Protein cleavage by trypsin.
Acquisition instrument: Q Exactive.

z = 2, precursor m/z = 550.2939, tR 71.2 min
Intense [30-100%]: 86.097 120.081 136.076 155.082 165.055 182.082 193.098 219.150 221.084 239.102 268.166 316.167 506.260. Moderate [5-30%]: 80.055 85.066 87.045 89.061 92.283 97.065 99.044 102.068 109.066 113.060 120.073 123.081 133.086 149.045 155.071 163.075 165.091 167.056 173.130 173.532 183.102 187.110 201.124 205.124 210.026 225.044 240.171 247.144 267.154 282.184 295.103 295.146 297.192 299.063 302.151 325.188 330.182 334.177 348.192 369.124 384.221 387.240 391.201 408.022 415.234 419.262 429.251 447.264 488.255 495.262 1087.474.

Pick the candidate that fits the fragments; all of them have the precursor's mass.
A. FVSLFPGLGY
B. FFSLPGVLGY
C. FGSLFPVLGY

A. Matched fragment ions of the b and y series: 6 for A, 4 for B and 2 for C.

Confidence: very strong
Peak identities: 86.097 -> immonium L/I | 120.081 -> immonium F | 136.076 -> immonium Y | 155.082 -> PG internal | 173.130 -> SL-CO internal | 182.082 -> y1 | 187.110 -> VS internal | 201.124 -> SL internal | 219.150 -> a2 | 239.102 -> y2 | 247.144 -> b2 | 268.166 -> PGL internal | 302.151 -> FPG internal | 316.167 -> b3-H2O | 325.188 -> PGLG internal | 330.182 -> SLF-H2O internal | 334.177 -> b3 | 348.192 -> SLF internal | 391.201 -> y4-H2O | 415.234 -> LFPG internal | 429.251 -> b4-H2O | 447.264 -> b4 | 506.260 -> y5